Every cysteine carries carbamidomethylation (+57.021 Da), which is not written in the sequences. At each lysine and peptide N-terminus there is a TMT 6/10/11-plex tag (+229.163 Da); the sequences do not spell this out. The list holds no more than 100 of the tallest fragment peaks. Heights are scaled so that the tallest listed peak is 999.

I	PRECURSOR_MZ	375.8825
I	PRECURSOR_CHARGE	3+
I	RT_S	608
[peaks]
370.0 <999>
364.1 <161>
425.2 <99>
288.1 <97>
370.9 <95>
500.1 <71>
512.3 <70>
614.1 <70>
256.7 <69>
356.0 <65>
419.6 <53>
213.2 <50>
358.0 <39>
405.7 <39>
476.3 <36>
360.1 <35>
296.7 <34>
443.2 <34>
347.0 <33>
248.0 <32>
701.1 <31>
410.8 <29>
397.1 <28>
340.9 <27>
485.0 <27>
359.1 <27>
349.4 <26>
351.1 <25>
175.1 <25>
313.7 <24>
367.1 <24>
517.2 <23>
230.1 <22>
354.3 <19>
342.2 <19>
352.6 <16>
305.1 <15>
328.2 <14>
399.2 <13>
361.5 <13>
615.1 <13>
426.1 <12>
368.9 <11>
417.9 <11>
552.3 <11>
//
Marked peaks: y1+ = 175.1 | y2+ = 288.1 | y3+ = 425.2 | y4+ = 512.3 | y4++ = 256.7 | y5++ = 313.7 | b3+ = 443.2 | b4+ = 500.1 | b6++ = 351.1 | b7++ = 419.6 | b8++ = 476.3 | p-H2O+++ = 370.0 | y3+ isotope = 426.1
Sequence: VGGGNSHLR
Confidence: secure, 99%
Formula: C44[13C]4H81N16[15N]O14 | Theoretical neutral mass: 1124.6253 Da | Cleavages seen: 6 of 8 | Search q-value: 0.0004

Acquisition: Organism(s): Mus musculus. The study asks how loss of sacsin, the protein mutated in the inherited cerebellar ataxia ARSACS, causes cellular deficits. Sacsin knockout and wild type human SH-SY5Y cells and mouse primary cortical neurons were profiled by proteome, phosphoproteome, kinome and surfaceome analyses. The single run here is a TMT-multiplexed primary neuron proteome search result that combines both genotypes. Digestion: trypsin. Acquired with CID fragmentation. Fragments were measured at unit resolution, so match them within 0.5 m/z.